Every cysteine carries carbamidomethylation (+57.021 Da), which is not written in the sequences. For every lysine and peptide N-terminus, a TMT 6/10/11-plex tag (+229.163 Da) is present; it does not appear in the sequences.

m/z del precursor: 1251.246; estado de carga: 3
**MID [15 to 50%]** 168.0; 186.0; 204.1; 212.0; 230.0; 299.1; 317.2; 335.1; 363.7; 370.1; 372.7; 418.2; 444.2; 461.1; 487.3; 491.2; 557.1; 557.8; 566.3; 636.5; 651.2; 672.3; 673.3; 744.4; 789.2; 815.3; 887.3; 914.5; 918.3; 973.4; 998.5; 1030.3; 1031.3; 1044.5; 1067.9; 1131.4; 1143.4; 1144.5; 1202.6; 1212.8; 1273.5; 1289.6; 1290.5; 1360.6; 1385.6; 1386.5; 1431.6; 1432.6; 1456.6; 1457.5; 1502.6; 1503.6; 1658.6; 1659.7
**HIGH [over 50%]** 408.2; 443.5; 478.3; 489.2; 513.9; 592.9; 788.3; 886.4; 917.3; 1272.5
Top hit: STAPSAAASASASAAASS[Phospho]PAGGGAEALELLEHCGVCR [85%]; or STAPSAAASASASAAAS[Phospho]SPAGGGAEALELLEHCGVCR [10%]
The site of the modification is ambiguous.
Monoisotopic mass: 3750.7182 Da | Matched intensity: 64% | Cleavages seen: 26 of 36 | Protein's organism: Homo sapiens | Measured neutral mass: 3750.716 Da
Ion assignments (top candidate): {"335.1": "y2", "168.0": "y2²⁺", "491.2": "y4", "651.2": "y5", "788.3": "y6", "917.3": "y7", "1030.3": "y8", "1143.4": "y9", "1272.5": "y10", "1385.6": "y11", "1456.6": "y12", "998.5": "y19²⁺", "317.2": "b1", "418.2": "b2", "489.2": "b3", "673.3": "b5", "744.4": "b6", "815.3": "b7", "886.4": "b8", "973.4": "b9", "487.3": "b9²⁺", "1044.5": "b10", "1131.4": "b11", "1202.6": "b12", "1289.6": "b13", "1360.6": "b14", "1431.6": "b15", "1502.6": "b16", "461.1": "a3", "914.5": "y17²⁺ or b20-H3PO4²⁺", "1658.6": "y35-H2O²⁺ or b18-H3PO4", "789.2": "y6 iso1", "887.3": "b8 iso1", "918.3": "y7 iso1", "1031.3": "y8 iso1", "1144.5": "y9 iso1", "1273.5": "y10 iso1", "1290.5": "b13 iso1", "1386.5": "y11 iso1", "1432.6": "b15 iso1", "1457.5": "y12 iso1", "1503.6": "b16 iso1"}

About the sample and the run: The biological material was derived from Homo sapiens. Experimental condition: material: liver biopsy; clinical group: chronic hepatitis C virus infection; treatment: before and after direct-acting antiviral therapy mixed in TMT plex. Instrument for these spectra: Orbitrap Fusion. Expect fragment mass errors of up to 0.5 m/z.